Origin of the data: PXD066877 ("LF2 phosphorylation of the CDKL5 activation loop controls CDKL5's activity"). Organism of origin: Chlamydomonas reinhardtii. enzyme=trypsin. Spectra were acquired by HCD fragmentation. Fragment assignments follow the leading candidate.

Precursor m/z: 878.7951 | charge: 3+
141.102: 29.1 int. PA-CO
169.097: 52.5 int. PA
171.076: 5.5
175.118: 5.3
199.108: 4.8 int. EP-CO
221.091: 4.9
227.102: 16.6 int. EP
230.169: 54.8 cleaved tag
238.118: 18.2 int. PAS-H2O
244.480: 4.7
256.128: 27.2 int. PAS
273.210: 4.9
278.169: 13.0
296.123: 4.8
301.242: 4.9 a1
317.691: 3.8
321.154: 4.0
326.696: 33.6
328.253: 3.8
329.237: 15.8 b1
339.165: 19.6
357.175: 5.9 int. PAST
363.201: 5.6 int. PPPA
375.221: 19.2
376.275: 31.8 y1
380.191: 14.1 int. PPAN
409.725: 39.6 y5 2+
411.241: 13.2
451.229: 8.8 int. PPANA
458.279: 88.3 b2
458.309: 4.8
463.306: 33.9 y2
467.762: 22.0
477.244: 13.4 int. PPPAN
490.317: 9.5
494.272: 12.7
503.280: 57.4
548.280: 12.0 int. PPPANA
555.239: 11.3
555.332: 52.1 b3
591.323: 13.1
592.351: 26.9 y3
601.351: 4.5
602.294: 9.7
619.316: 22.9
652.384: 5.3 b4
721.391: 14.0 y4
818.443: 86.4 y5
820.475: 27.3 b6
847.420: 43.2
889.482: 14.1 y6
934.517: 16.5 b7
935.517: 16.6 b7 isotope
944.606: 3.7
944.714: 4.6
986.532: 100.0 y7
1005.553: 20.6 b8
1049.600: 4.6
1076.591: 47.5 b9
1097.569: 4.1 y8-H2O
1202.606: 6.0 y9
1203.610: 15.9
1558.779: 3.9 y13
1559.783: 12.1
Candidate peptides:
- (tmt)-VEPPPANAAPASTSEPAPEESK(tmt) 99%
PTMs: a TMT 6/10/11-plex tag on the N-terminus and a TMT 6/10/11-plex tag on K22 | Matched intensity: 70% | Bond coverage: 16 of 21 | Protein: Rieske domain-containing protein (CHLRE_04g219450v5, A0A2K3DU59) | Order taken from the database: P5-A6, P10-T13, S14-E15